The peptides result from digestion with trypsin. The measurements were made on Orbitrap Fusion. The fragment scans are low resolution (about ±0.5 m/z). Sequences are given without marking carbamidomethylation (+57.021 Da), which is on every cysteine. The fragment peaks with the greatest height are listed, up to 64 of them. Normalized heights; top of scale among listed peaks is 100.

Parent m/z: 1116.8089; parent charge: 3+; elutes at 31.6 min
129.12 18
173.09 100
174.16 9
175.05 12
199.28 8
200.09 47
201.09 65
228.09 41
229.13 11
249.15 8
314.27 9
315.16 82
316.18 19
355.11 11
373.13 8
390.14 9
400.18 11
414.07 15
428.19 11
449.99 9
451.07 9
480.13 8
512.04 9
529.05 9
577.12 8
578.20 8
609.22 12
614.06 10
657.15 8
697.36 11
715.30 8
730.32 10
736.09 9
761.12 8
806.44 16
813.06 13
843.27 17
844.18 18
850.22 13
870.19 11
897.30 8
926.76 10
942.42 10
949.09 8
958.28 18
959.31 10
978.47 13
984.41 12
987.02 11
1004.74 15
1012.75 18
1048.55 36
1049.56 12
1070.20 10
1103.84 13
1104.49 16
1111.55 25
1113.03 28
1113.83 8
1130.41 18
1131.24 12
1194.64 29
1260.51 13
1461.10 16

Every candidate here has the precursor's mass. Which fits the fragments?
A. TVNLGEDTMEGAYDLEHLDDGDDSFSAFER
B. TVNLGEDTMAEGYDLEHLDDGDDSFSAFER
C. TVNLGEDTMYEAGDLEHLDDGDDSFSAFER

Answer: C (TVNLGEDTMYEAGDLEHLDDGDDSFSAFER). b and y ions that find a matching peak: 17 for A, 17 for B and 20 for C.

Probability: 99%
Annotated peaks: 175.05 is y1 | 609.22 is y5 | 843.27 is y7 | 958.28 is y8 | 480.13 is y8²⁺ | 1130.41 is y10 | 926.76 is y16²⁺ | 984.41 is y17²⁺ | 1048.55 is y19²⁺ | 1113.03 is y20²⁺ | 1194.64 is y21²⁺ | 1260.51 is y22²⁺ | 1461.10 is y26²⁺ | 201.09 is b2 | 315.16 is b3 | 428.19 is b4 | 173.09 is a2 | 400.18 is a4 | 870.19 is y15²⁺ or b16²⁺ | 959.31 is y8 M+1 | 1131.24 is y10 M+1